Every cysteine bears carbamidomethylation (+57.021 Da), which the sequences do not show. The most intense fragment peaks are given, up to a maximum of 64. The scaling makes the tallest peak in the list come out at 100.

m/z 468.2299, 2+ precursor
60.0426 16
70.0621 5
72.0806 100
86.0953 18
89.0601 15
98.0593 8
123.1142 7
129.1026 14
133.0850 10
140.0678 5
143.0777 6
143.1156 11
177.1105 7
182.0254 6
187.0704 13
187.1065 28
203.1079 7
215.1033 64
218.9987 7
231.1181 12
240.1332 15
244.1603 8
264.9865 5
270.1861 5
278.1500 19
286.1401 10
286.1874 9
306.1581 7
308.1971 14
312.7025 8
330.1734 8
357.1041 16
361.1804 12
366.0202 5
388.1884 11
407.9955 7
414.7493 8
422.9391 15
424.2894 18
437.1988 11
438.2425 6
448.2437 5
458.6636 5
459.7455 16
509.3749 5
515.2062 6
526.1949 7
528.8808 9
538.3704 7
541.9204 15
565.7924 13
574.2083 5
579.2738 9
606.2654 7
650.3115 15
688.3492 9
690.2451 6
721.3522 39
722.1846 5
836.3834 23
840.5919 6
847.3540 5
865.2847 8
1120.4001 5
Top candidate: VDAASDVMK
Certainty: 99%
Chemical formula: C38H66N10O15S
Calculated monoisotopic mass: 934.4430 Da
Error: +2.4 ppm
Bond coverage: 5 of 8
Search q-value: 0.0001
Order taken from the database: S5-V7, M8-K9
Assigned peaks: 278.15 is y2 +MK, 579.27 is y5 +SDV, 650.31 is y6 +A, 721.35 is y7 +A, 361.18 is y7++, 836.38 is y8 +D, 215.10 is b2 +VD, 286.14 is b3 +A, 129.10 is y1-H2O, 187.11 is a2, 72.08 is V immonium

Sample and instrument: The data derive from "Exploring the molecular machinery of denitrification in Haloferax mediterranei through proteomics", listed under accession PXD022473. The sample analysed here came from Haloferax mediterranei ATCC 33500. Conditions of this sample: strain: R-4 (ATCC 33500); material: membrane fraction (detergent micelles); genotype: wild type; treatment: anaerobic with 50 mM nitrate (denitrifying); time: 6 days anaerobic incubation; medium: 20% salt water with 0.5% yeast extract; extract: Triton X-100 solubilised membrane proteins; method: reversed-phase peptide LC, positive ESI QTOF, Auto MS/MS. The proteins underwent trypsin digestion. The data were collected using CID fragmentation.